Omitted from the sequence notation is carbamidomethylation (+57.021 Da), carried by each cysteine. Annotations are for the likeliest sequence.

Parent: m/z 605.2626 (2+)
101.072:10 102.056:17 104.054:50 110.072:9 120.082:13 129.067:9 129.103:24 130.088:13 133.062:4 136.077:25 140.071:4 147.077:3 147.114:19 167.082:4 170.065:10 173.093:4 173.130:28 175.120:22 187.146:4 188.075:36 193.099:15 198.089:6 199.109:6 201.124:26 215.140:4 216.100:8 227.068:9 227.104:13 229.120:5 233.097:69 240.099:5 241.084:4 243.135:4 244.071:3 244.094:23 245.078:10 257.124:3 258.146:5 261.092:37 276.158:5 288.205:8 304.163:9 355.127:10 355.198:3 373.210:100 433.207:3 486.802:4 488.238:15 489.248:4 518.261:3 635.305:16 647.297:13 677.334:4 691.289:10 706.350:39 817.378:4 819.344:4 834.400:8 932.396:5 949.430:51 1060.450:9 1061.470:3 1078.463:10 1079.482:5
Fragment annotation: y1 +K (147.11); y2 +E (276.16); y3 +P (373.21); y4 +D (488.24); y5 +F (635.31); y6 +A (706.35); y7 +Q (834.40); y8 +N(+0.98) (949.43); y9 +E (1078.46); b2 +ME (261.09); y1-H2O (129.10); y1-NH3 (130.09); y2-H2O (258.15); y3-H2O (355.20); y7-NH3 (817.38); y8-NH3 (932.40); y9-H2O (1060.45); a2 (233.10); internal PE-CO (199.11); internal N(+0.98)Q-CO (216.10); internal EN(+0.98)-H2O (227.07); internal PE (227.10); internal N(+0.98)Q (244.09); internal EN(+0.98) (245.08); Q immonium (101.07); E immonium (102.06); M immonium (104.05); F immonium (120.08)
Match: MEN(+0.98)QAFDPEK
Match confidence: probable, 95%
Chemical formula: C51H76N12O20S
Matched intensity: 65%
Bond coverage: 9 of 9
Protein: Translocating chain-associated membrane protein 2 (TRAM2, Q15035)
Neutral mass: 1208.511 Da

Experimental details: This sample is of Homo sapiens origin. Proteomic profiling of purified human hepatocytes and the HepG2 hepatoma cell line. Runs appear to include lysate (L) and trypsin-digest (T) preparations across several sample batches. Recorded for this sample: method: Q Exactive, LC-MS/MS. The peptides result from digestion with trypsin. The fragmentation method was HCD.